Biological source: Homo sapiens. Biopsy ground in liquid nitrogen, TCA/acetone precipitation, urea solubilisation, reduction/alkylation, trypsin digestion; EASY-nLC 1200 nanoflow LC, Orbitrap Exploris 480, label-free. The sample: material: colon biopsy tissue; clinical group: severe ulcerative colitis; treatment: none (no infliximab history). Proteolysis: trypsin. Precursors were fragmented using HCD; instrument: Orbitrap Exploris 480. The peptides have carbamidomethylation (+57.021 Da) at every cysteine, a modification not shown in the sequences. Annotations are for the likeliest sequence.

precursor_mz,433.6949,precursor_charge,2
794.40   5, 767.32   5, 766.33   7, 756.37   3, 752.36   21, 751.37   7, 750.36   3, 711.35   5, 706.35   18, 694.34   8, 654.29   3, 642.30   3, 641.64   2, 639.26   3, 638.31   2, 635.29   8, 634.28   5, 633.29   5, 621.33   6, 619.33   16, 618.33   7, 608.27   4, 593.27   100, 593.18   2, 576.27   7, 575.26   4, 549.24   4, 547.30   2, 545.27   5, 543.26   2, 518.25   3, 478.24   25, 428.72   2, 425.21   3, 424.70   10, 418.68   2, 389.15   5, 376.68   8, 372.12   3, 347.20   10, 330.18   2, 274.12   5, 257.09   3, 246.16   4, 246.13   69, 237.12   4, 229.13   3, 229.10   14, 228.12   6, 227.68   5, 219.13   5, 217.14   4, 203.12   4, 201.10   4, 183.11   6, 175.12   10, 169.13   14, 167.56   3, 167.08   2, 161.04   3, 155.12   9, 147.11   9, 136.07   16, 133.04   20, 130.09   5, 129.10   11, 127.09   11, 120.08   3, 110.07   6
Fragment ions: 175.12: y1 | 246.16: y2 | 347.20: y3 | 478.24: y4 | 593.27: y5 | 706.35: y6 | 274.12: b2 | 389.15: b3 | 229.13: y2-17 | 330.18: y3-17 | 575.26: y5-18 | 133.04: a1 | 246.13: a2
Peptide call: CLDMTAR
ID confidence: 99%
Modifications: only the fixed ones
Chemical formula: C33H59N11O12S2
Explained intensity: 46%
Organism: Homo sapiens
Order not shown by the fragments: none